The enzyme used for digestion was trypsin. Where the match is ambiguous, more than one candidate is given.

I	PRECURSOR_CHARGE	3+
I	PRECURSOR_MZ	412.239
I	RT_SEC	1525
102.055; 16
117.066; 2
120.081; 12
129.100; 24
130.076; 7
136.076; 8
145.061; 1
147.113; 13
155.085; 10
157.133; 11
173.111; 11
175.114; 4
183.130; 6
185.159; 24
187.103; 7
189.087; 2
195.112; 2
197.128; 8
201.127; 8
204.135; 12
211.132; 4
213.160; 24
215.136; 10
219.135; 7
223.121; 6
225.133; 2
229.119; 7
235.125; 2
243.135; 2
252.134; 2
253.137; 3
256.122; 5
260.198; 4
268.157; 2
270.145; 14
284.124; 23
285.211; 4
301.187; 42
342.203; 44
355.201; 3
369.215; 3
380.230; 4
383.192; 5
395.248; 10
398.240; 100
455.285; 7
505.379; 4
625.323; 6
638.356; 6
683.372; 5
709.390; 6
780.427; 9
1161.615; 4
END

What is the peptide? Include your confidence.
IVEIPGEVPPGK - 0.99

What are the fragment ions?
| m/z | ion |
|---|---|
| 102.055 | immonium E |
| 147.113 | y(1)+ |
| 195.112 | internal-PP |
| 197.128 | internal-VP |
| 204.135 | y(2)+ |
| 213.160 | b(2)+ |
| 229.119 | internal-VE |
| 243.135 | internal-EI |
| 252.134 | internal-PPG |
| 284.124 | internal-PGE |
| 301.187 | y(3)+ |
| 342.203 | b(3)+ |
| 380.230 | y(4)-H2O+ |
| 383.192 | internal-PGEV |
| 398.240 | y(4)+ |
| 455.285 | b(4)+ |
| 683.372 | y(7)+ |
| 780.427 | y(8)+ |